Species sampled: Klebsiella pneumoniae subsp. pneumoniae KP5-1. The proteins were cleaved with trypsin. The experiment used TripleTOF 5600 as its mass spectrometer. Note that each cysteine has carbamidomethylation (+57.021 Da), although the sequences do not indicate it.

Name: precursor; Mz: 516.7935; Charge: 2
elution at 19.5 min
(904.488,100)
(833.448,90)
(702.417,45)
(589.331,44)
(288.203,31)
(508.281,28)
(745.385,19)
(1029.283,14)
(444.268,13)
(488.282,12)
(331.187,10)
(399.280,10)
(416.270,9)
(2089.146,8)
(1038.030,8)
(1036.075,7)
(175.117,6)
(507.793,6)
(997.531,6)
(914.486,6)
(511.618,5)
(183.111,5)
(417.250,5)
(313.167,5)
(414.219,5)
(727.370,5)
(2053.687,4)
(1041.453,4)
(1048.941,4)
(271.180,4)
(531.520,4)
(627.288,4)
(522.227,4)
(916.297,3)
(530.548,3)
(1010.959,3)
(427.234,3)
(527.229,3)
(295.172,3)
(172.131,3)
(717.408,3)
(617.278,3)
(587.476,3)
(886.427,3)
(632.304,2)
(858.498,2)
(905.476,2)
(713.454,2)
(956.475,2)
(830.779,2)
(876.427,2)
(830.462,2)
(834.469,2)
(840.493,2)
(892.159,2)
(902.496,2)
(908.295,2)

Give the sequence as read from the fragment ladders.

The precursor ion at m/z 516.7935 carries charge 2+, so its neutral mass is 1031.572 Da.

y series, reading in from the C-terminus, initial value water plus a proton (19.018):
y1 175.117: +156.099 = R
y2 288.203: +113.086 = L/I
y3 417.250: +129.047 = E
y4 488.282: +71.032 = A
y5 589.331: +101.049 = T
y6 702.417: +113.086 = L/I
y7 833.448: +131.031 = M
y8 904.488: +71.040 = A
Step from the final y ion to the whole peptide (MH+): 128.09 = K

Starting from a proton (1.007), the b series reads from the N-terminus:
b(n) 331.187: +330.180 = an open gap
b(n) 444.268: +113.081 = L/I
b(n) 745.385: +301.117 = a gap, perhaps D + W
Remaining mass between the last b ion and MH+ - H2O: 269.18 = a gap, perhaps L/I + R

The assignment is KAMITAEIR, and calculation gives its mass as 1031.580 Da. The steps do not tell L from I, so the letters chosen there are not shown by the ladders.

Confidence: 99%
What each peak is: y(1) at 175.117; y(2) at 288.203; y(3) at 417.250; y(4) at 488.282; y(5) at 589.331; y(5)++ at 295.172; y(6) at 702.417; y(7) at 833.448; y(8) at 904.488; b(3) at 331.187; b(4) at 444.268; b(7) at 745.385; b(8) at 858.498; y(2)-NH3 at 271.180; b(2)-NH3 at 183.111; b(3)-H2O at 313.167; b(4)-NH3 at 427.234; b(7)-H2O at 727.370; b(8)-H2O at 840.493; a(4) at 416.270; a(7) at 717.408; precursor-H2O++ at 507.793; precursor-NH3++ at 508.281